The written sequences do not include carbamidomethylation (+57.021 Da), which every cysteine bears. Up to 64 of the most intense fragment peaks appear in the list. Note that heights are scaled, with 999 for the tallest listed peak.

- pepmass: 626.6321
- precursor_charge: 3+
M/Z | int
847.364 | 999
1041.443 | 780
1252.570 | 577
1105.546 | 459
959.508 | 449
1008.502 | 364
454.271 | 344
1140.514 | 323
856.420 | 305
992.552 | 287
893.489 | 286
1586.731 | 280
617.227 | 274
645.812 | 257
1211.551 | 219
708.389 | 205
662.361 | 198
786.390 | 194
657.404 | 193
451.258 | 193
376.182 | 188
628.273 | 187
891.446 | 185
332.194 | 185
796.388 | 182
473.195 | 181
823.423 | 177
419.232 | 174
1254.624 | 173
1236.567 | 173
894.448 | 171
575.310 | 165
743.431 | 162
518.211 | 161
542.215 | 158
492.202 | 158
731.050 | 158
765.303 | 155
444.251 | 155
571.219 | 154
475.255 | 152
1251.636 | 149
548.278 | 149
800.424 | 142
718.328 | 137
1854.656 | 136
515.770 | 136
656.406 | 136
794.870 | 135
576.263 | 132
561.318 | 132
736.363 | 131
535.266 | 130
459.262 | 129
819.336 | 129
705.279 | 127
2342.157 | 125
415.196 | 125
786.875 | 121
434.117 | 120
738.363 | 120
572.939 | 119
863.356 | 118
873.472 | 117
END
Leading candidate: YKDLFAVGHGSYDFMK (probable)
Calculated mass: 1876.8818 Da
Error: -3.9 ppm
Explained intensity: 23%
Bonds covered: 6 of 15
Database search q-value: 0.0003
Protein match: Dynein axonemal intermediate chain 1 (Dnai1, Q8C0M8)
Protein positions: 345-360
Measured neutral mass: 1876.874 Da
Stretches of unproven order: Y1-K2, L4-F5, G8-H9, G10-K16
Peaks accounted for:
m/z 332.194: internal LFA
m/z 419.232: b7^2+
m/z 718.328: b13-H2O^2+
m/z 736.363: y13^2+
m/z 847.364: y7
m/z 1041.443: y9
m/z 1140.514: y10
m/z 1211.551: y11
m/z 1586.731: y14

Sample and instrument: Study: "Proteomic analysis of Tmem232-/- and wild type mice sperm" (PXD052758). Organism of origin: Mus musculus. The sample: material: sperm from caudal epididymis; time: 8 weeks old; multiplexed genotypes: Tmem232 knockout and wild type. Proteins were cut into peptides with trypsin. These spectra were measured on timsTOF Pro. The peak lists were processed by MaxQuant, which moves fragments of known charge to their 1+ m/z.